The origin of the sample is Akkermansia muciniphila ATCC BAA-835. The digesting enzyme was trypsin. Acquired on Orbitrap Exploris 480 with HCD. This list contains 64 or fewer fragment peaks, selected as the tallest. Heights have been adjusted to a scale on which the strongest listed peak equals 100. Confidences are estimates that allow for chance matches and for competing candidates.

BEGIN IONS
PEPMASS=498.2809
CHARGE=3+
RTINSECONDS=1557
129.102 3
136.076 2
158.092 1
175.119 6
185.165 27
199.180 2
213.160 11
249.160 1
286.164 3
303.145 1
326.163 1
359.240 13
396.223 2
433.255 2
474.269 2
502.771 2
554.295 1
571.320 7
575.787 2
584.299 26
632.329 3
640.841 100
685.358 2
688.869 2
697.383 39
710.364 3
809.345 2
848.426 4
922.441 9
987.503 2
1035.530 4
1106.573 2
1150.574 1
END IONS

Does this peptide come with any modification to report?
Modifications to report: none.

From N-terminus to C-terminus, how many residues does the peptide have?
12 residues long.

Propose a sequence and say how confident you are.
#1 VLLYRYNPDLAR - 0.99

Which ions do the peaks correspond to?
136.076 (Y immonium) | 158.092 (y1-17) | 175.119 (y1) | 185.165 (a2) | 213.160 (b2) | 286.164 (y5^2) | 359.240 (y3) | 396.223 (b6-17^2) | 433.255 (internal LYR) | 474.269 (y4) | 502.771 (y8^2) | 554.295 (y5-17) | 571.320 (y5) | 575.787 (y9-17^2) | 584.299 (y9^2) | 632.329 (y10-17^2) | 640.841 (y10^2) | 685.358 (y6) | 688.869 (y11-17^2) | 697.383 (y11^2) | 848.426 (y7) | 987.503 (y8-17) | 1150.574 (y9-17)

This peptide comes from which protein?
Pyruvate flavodoxin/ferredoxin oxidoreductase domain protein (Amuc_0799, B2UQ98), residues 1112 to 1123.

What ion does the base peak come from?
The signal at m/z 640.841 is annotated y10^2: the last 10 residues (LYRYNPDLAR), charge 2+.

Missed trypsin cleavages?
The chain stayed uncut after R5, which makes 1.